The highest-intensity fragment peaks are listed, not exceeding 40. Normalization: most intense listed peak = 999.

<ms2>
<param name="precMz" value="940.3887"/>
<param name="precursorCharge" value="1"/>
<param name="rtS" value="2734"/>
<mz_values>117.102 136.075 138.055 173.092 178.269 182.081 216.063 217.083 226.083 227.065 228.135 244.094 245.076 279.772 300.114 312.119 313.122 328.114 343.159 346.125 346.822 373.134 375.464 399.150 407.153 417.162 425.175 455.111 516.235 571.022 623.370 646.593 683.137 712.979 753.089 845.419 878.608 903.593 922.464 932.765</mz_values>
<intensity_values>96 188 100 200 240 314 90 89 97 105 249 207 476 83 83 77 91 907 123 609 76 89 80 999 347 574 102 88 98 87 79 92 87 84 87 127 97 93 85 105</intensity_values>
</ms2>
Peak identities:
| m/z | ion |
|---|---|
| 182.081 | y1 |
| 245.076 | b2 |
| 346.125 | b3 |
| 417.162 | b4 |
| 516.235 | b5 |
| 399.150 | b4-H2O |
| 217.083 | a2 |
| 173.092 | internal TA |
| 228.135 | internal VQ |
| 244.094 | internal QD |
| 343.159 | internal VQD |
| 136.075 | imm(Y) |
Best hit: DETAVQDY (prob. 99%)
Mods: none
Chemical formula: C39H57N9O18
Theoretical neutral mass: 939.3822 Da
Precursor mass error: -0.8 ppm
Explained intensity: 52%
Bonds covered: 5 of 7
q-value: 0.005
Species: Homo sapiens
Measured neutral mass: 939.381 Da
Order taken from the database: D1-E2, Q6-D7

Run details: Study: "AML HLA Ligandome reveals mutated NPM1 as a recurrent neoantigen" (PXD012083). The sample is from Homo sapiens. Cell lysis, HLA class I capture with W6/32 or HLA-DR capture with L243 on Protein A Sepharose, acetic acid elution, MWCO filtration, C18 StageTip desalting; nanoLC-MS/MS on in-house C18 columns, Orbitrap Elite (patients) or Fusion Lumos (cell lines). Recorded for this sample: clinical group: acute myeloid leukemia; extract: HLA-bound peptides (immunoprecipitation). Digestion: none; peptides measured without protease treatment. Peptide fragmentation: HCD.